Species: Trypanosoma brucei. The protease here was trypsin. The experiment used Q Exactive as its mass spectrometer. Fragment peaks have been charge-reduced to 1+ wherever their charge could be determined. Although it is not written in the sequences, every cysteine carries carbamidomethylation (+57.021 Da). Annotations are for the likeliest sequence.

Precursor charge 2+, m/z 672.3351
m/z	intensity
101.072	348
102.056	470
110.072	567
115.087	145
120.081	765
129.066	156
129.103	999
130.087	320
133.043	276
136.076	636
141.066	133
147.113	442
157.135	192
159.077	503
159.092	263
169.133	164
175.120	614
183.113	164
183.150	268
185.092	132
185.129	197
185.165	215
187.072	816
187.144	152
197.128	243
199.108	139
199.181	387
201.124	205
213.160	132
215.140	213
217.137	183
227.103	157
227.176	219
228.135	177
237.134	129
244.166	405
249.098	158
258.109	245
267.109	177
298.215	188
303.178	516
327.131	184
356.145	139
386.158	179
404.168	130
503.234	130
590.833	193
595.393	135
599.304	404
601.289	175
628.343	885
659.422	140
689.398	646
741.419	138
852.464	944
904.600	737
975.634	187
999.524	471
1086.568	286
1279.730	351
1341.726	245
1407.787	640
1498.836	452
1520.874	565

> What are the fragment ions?
y1 = 175.120 | y6 = 689.398 | y7 = 852.464 | y8 = 999.524 | y9 = 1086.568 | b2 = 187.072 | b3 = 258.109 | b4-H2O = 327.131 | a2 = 159.077 | Q immonium = 101.072 | F immonium = 120.081 | Y immonium = 136.076

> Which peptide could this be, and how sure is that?
DAASFYSVLQSR, 0.99

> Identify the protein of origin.
AP-3 complex subunit delta (Tb05.6E7.370, Q57UA5), residues 1064 to 1075.

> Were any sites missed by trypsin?
No.

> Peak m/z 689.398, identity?
The m/z 689.398 peak is y6, meaning the last 6 residues (SVLQSR), charge 1+.